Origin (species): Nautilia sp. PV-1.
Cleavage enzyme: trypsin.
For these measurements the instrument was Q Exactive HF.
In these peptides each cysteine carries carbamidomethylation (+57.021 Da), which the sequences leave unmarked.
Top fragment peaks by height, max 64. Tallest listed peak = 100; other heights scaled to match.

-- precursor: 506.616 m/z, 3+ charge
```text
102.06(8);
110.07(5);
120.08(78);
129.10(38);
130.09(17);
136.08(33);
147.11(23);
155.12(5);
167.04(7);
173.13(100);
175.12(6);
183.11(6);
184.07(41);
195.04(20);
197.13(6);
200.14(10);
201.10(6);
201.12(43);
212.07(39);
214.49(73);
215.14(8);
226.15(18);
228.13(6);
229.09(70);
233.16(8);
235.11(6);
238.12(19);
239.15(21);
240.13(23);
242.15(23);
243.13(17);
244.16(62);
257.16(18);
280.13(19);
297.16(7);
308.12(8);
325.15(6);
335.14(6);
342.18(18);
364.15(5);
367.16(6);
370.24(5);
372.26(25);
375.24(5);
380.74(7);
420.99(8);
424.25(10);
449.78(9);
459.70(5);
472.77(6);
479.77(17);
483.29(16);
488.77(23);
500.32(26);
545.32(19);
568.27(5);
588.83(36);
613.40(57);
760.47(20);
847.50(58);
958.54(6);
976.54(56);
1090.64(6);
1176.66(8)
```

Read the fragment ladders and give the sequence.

In neutral form, the 3+ precursor at m/z 506.616 has a mass of 1516.826 Da.

y-ion ladder, read starting at the C-terminus, from H2O plus a proton (19.018):
y1 147.11: +128.09 = K
y2 244.16: +97.05 = P
y3 372.26: +128.10 = K
y4 500.32: +128.06 = Q
y5 613.40: +113.08 = L/I
y6 760.47: +147.07 = F
y7 847.50: +87.03 = S
y8 976.54: +129.04 = E
y10 1176.66: +200.12 = a gap, perhaps L/I + S, or T + V
Step from the last y ion to MH+: 341.17 = an unassigned stretch

With a proton (1.007) as the starting point, the b ladder from the N-terminus reads:
b2 229.09: +228.08 = a gap, perhaps M + P, or N + N
b3 342.18: +113.09 = L/I

What the steps support is <228.08>L<200.12>ESFLQKPK; they leave the rest open. Leu and Ile weigh the same, so both are written L.

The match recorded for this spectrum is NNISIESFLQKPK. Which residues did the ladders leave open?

228.08: NN, 228.086 by calculation
200.12: SI, 200.116 by calculation
Calculated mass 1516.825 Da; observed 1516.826 Da.

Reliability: very strong
Annotated peaks: 147.11 is y1 +K | 244.16 is y2 +P | 372.26 is y3 +K | 500.32 is y4 +Q | 613.40 is y5 +L | 760.47 is y6 +F | 380.74 is y6^2+ | 847.50 is y7 +S | 424.25 is y7^2+ | 976.54 is y8 +E | 488.77 is y8^2+ | 545.32 is y9^2+ +I | 1176.66 is y10 +S | 588.83 is y10^2+ | 229.09 is b2 +NN | 342.18 is b3 +I | 129.10 is y1-18 | 130.09 is y1-17 | 226.15 is y2-18 | 483.29 is y4-17 | 242.15 is y4-17^2+ | 958.54 is y8-18 | 479.77 is y8-18^2+ | 212.07 is b2-17 | 325.15 is b3-17 | 201.10 is a2 | 173.13 is int IS-28 | 183.11 is int IS-18 | 200.14 is int NI-28 | 201.12 is int IS | 215.14 is int IE-28 | 228.13 is int NI | 235.11 is int SF | 243.13 is int IE | 257.16 is int QK | 364.15 is int ESF | 370.24 is int LQK | 102.06 is imm(E) | 120.08 is imm(F)